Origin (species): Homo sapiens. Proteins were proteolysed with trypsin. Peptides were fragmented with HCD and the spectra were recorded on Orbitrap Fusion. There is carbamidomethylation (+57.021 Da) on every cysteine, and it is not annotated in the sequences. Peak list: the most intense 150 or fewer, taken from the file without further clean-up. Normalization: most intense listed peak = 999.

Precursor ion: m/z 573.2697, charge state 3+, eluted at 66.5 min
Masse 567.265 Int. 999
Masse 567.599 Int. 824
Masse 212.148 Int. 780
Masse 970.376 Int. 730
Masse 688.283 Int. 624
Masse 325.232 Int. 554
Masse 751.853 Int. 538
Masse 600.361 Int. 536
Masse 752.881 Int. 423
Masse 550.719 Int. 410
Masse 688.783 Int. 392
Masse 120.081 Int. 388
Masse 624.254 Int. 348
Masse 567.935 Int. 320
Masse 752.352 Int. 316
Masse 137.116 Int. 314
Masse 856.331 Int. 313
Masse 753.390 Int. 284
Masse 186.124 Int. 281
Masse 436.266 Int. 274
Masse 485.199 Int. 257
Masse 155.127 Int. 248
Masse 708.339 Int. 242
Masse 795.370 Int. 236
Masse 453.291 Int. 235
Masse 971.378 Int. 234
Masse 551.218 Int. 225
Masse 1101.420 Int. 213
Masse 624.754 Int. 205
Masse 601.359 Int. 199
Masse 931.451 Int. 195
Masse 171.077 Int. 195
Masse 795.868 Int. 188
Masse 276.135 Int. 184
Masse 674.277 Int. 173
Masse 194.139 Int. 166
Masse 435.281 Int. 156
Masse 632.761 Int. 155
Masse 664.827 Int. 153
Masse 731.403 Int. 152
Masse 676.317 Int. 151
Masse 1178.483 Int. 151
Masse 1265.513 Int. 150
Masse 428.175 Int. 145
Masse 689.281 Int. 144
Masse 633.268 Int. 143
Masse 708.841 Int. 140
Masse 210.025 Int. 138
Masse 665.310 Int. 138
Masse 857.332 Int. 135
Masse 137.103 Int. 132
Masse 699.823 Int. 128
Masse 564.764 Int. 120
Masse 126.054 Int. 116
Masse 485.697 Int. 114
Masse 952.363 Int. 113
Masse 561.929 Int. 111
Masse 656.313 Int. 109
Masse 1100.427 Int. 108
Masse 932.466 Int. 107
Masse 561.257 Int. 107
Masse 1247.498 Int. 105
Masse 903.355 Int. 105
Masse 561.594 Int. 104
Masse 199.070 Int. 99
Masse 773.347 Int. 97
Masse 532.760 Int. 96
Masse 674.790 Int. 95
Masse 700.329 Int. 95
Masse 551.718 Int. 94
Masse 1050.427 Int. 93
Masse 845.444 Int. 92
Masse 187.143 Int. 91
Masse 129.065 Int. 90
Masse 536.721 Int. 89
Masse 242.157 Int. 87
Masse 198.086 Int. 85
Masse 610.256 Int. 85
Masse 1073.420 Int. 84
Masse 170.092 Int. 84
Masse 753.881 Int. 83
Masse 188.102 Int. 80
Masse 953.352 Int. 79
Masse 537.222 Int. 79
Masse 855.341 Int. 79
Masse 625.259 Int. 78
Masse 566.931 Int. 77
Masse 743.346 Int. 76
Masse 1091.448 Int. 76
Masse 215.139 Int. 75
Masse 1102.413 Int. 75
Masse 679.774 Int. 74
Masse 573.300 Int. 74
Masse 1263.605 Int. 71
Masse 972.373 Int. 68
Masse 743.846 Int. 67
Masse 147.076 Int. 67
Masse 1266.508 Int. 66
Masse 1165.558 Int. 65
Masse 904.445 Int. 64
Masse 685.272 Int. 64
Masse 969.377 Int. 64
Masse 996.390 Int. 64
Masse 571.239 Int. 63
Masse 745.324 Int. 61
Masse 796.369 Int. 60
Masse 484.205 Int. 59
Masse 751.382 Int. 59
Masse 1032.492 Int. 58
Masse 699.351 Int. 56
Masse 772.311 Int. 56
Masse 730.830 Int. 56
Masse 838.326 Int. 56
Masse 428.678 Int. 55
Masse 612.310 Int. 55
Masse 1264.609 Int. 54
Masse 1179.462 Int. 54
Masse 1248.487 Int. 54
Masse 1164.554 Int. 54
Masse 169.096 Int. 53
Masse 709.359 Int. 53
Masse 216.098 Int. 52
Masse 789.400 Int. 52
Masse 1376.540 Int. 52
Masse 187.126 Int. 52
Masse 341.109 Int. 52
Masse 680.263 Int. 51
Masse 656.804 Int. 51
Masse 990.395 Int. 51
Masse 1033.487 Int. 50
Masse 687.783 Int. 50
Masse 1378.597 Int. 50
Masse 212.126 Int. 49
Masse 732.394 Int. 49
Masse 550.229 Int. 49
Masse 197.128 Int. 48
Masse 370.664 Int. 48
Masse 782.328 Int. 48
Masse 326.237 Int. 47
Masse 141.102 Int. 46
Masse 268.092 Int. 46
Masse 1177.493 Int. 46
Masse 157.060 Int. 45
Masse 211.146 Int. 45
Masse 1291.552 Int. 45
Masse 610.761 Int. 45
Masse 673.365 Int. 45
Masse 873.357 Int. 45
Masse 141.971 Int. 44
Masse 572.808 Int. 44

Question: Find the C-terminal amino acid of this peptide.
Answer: The residue is lysine (K).

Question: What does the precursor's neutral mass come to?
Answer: It is 1716.787 Da, since (m/z − 1.00728) × 3 gives that value.

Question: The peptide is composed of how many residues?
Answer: It contains 15 residues.

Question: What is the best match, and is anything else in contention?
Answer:
* QSSSSR(+10)DDNMFQIGK(+8)	0.99

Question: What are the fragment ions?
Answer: imm(F) = 120.081, y1-H2O = 137.116, y1 = 155.127, a2 = 188.102, y2-H2O = 194.139, b2-H2O = 198.086, b2-NH3 = 199.070, y2 = 212.148, b2 = 216.098, internal FQ = 276.135, y3 = 325.232, y3 isotope = 326.237, b7-H2O++ = 370.664, b8-H2O++ = 428.175, b8-H2O++ isotope = 428.678, y4-H2O = 435.281, y4-NH3 = 436.266, y4 = 453.291, internal SR(+10)DD = 484.205, b9-H2O++ = 485.199, b9-H2O++ isotope = 485.697, b10-H2O++ = 550.719, b10-H2O++ isotope = 551.218, b10-H2O++ 2nd isotope = 551.718, p-H2O+++ = 567.265, p-H2O+++ isotope = 567.599, p-H2O+++ 2nd isotope = 567.935, y5 = 600.361, y5 isotope = 601.359, b11-H2O++ = 624.254, b11-H2O++ isotope = 624.754, b11-H2O++ 2nd isotope = 625.259, y11-NH3++ = 656.313, y11++ = 664.827, b12-H2O++ = 688.283, b12-H2O++ isotope = 688.783, b12-H2O++ 2nd isotope = 689.281, y12-NH3++ = 699.823, y12-NH3++ isotope = 700.329, y12++ = 708.339, y12++ isotope = 708.841, y6 = 731.403, y13-NH3++ = 743.346, y13-NH3++ isotope = 743.846, y13++ = 751.853, y13++ isotope = 752.352, y14++ = 795.370, y14++ isotope = 795.868, y14++ 2nd isotope = 796.369, y7 = 845.444, b8-H2O = 855.341, b8-NH3 = 856.331, b8-NH3 isotope = 857.332, b8 = 873.357, b9-NH3 = 970.376, b9-NH3 isotope = 971.378, b9-NH3 2nd isotope = 972.373, b10-H2O = 1100.427, b10-NH3 = 1101.420, b11-H2O = 1247.498, b11 = 1265.513, b11 isotope = 1266.508, b12-NH3 = 1376.540

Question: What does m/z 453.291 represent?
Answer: Ion y4 is the peak at m/z 453.291: the last 4 residues (QIGK), charge 1+.

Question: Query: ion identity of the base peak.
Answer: The peak at m/z 567.265 is the ion p-H2O+++, which here means the whole peptide after loss of water.

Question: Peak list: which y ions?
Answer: y1, y2, y3, y4, y5, y6, y7, y11, y12, y13 and y14.